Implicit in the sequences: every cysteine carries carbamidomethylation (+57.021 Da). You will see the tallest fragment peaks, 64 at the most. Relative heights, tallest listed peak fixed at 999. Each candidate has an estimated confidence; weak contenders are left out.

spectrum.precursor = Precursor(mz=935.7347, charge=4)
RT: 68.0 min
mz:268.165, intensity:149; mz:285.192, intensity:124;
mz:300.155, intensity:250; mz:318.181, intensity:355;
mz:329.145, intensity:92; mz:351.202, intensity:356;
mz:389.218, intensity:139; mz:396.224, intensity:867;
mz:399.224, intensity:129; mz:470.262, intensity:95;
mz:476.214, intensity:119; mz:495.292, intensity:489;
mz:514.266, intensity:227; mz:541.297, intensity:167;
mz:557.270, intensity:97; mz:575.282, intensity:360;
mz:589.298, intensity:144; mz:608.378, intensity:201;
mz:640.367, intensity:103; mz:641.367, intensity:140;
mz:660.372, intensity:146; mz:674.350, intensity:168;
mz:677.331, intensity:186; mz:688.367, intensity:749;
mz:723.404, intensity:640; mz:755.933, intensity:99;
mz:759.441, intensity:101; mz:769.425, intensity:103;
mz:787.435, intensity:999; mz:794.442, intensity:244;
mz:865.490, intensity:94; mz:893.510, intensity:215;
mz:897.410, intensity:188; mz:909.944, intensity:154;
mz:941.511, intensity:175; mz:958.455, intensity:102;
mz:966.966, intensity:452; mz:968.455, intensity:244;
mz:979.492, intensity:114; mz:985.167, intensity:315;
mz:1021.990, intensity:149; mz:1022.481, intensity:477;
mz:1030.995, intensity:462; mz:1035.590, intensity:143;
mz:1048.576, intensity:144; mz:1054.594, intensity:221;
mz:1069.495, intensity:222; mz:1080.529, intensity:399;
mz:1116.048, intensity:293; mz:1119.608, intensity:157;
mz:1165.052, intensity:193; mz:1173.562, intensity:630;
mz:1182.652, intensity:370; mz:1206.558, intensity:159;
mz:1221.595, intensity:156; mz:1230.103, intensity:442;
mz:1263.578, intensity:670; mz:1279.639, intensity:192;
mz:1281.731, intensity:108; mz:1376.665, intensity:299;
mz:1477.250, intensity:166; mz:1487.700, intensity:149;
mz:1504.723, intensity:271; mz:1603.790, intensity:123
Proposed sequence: VFAAGEIVPGLQVLDAVQNNTVQIGHTAGYYYFGK
Assignment confidence: 65%
Alternatives: VFAAGEIVPGLQVLDAVQNNTVQLGHTAGYYYFGK, 35%
I/L variants: identical fragment masses.
Observed mass: 3738.910 Da
Fragment ions for the leading candidate: internal-PGL 268.165, internal-GEI 300.155, b3 318.181, internal-AAGE 329.145, y3 351.202, b4 389.218, internal-PGLQ 396.224, internal-GEIV 399.224, y8-NH3^2 476.214, internal-PGLQV 495.292, y4 514.266, b6-H2O 557.270, b6 575.282, internal-PGLQVL 608.378, a7 660.372, y5 677.331, b7 688.367, a8 759.441, b8-H2O 769.425, b8 787.435, y7 897.410, y16^2 909.944, b10 941.511, y17-NH3^2 958.455, y17^2 966.966, y8 968.455, y27^3 985.167, y18-H2O^2 1021.990, y18-NH3^2 1022.481, y18^2 1030.995, b11 1054.594, y9 1069.495, y19^2 1080.529, y20^2 1116.048, y21-NH3^2 1165.052, y21^2 1173.562, b12 1182.652, y10 1206.558, y22-NH3^2 1221.595, y22^2 1230.103, y11 1263.578, y23^2 1279.639, b13 1281.731, y12 1376.665, y27^2 1477.250, y13-NH3 1487.700, y13 1504.723, y14 1603.790

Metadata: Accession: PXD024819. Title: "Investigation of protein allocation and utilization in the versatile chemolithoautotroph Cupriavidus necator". The sample under study is from Cupriavidus necator H16. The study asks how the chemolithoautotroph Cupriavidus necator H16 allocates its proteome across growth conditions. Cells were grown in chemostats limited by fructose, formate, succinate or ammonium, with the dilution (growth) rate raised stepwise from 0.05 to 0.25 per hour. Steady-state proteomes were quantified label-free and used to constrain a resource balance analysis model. Enzyme used for proteolysis: trypsin. Spectra were recorded on Q Exactive HF using HCD fragmentation.